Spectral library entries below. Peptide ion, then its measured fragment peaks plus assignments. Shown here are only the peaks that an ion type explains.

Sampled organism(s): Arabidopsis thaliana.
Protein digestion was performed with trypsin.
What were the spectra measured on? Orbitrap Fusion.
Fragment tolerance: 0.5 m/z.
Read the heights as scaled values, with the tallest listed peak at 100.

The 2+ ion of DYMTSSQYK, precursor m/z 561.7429
129.2: 11 "y1-H2O"; 136.2: 18 "imm(Y)"; 147.2: 8 "y1"; 251.1: 100 "a2"; 279.3: 39 "b2"
310.3: 9 "y2"; 504.6: 31 "y8(2+)"; 525.4: 14 "y4"; 612.3: 22 "y5"; 613.4: 6 "y5 iso1"
667.5: 10 "b6-H2O"; 713.4: 56 "y6"; 714.4: 19 "y6 iso1"; 826.4: 8 "y7-H2O"; 827.4: 4 "y7-H2O iso1"
844.4: 56 "y7"; 845.4: 24 "y7 iso1"
Match probability: 0.99

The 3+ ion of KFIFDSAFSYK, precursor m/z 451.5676
120.3: 76 "imm(F)"; 147.2: 44 "y1"; 273.0: 28 "y4(2+)"; 310.3: 41 "y2"; 389.3: 44 "b3"
397.3: 72 "y3"; 536.4: 23 "b4"; 544.3: 100 "y4"; 545.3: 34 "y4 iso1"; 615.4: 26 "y5"
651.4: 31 "b5"; 685.4: 15 "y6-NH3"; 702.4: 25 "y6"; 720.4: 23 "b6-H2O"; 738.5: 18 "b6"
Match probability: 0.99